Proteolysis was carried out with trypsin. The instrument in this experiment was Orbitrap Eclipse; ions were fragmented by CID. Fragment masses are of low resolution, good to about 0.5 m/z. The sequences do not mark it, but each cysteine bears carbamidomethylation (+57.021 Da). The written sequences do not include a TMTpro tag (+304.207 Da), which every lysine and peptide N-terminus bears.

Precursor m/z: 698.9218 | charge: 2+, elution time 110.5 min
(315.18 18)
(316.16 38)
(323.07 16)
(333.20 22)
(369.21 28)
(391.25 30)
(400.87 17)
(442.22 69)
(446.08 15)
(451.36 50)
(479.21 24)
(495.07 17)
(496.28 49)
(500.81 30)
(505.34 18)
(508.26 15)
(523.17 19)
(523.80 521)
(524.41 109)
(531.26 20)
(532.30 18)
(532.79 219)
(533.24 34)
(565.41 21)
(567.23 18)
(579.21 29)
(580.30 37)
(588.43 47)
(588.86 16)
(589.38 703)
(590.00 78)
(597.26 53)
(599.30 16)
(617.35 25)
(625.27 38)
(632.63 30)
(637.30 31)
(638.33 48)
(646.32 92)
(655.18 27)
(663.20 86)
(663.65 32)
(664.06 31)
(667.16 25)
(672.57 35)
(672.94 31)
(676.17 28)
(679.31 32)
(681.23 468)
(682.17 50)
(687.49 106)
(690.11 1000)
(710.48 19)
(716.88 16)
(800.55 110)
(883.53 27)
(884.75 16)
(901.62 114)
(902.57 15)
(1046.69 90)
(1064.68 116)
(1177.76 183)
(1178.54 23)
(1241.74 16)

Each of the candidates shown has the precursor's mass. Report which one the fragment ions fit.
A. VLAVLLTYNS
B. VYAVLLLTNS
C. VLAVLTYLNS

Answer: C
The matched b and y ions number 6 for A, 3 for B and 10 for C.

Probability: 0.99
Labelled peaks: parent-H2O++ 690.11 | b8+ 1177.76 | b7+ 1064.68 | b6+ 901.62 | b5+ 800.55 | b4+ 687.49 | b7-H2O+ 1046.69 | y5+ 597.26 | y4+ 496.28 | b3+ 588.43 | y3-NH3+ 316.16 | y5-NH3+ 580.30 | y5-H2O+ 579.21 | b6-H2O+ 883.53 | y4-NH3+ 479.21 | y3+ 333.20 | b6+ 13C 902.57